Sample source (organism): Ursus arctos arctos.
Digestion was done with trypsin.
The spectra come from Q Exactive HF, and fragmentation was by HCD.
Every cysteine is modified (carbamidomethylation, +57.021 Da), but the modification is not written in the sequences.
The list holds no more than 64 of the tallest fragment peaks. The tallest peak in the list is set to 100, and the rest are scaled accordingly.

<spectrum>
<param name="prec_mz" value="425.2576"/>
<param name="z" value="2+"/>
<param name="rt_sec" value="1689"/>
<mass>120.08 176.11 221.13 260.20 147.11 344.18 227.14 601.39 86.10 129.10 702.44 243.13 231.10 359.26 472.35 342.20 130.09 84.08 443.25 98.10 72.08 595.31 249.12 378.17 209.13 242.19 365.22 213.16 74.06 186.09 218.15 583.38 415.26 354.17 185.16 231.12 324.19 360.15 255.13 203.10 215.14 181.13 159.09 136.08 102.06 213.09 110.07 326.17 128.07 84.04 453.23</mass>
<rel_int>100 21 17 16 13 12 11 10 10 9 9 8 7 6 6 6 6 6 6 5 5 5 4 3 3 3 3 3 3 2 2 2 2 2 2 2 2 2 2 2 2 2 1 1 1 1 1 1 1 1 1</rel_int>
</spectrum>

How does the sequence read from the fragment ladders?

Precursor (2+) at m/z 425.2576: neutral mass 848.501 Da.

y series, C-terminal end first, starting from the mass of water plus a proton (19.018):
y1 147.11: +128.09 = K
y2 260.20: +113.09 = L/I
y3 359.26: +99.06 = V
y4 472.35: +113.09 = L/I
y5 601.39: +129.04 = E
y6 702.44: +101.05 = T
Remainder from the last y ion to MH+: 147.07 = F

b series from the N-terminal end, starting value H+ (1.007):
b2 249.12: +248.11 = tentatively F + T, order unknown
b3 378.17: +129.05 = E

The peptide matched here is FTELVLK; its mass is calculated as 848.501 Da. Caveat: nothing in these steps tells L from I.

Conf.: 0.99
Marked peaks:
mz,ion
72.08,immonium V
74.06,immonium T
84.04,immonium E-18
84.08,immonium K-17
86.10,immonium L/I
102.06,immonium E
120.08,immonium F
129.10,y1-18
130.09,y1-17
147.11,y1
185.16,internal LV-28
203.10,internal TE-28
213.09,internal TE-18
213.16,internal LV
215.14,internal EL-28
221.13,a2
231.10,internal TE
242.19,y2-18
243.13,internal EL
249.12,b2
260.20,y2
324.19,internal ELV-18
326.17,internal TEL-18
342.20,internal ELV
344.18,internal TEL
359.26,y3
360.15,b3-18
378.17,b3
443.25,internal TELV
472.35,y4
583.38,y5-18
601.39,y5
702.44,y6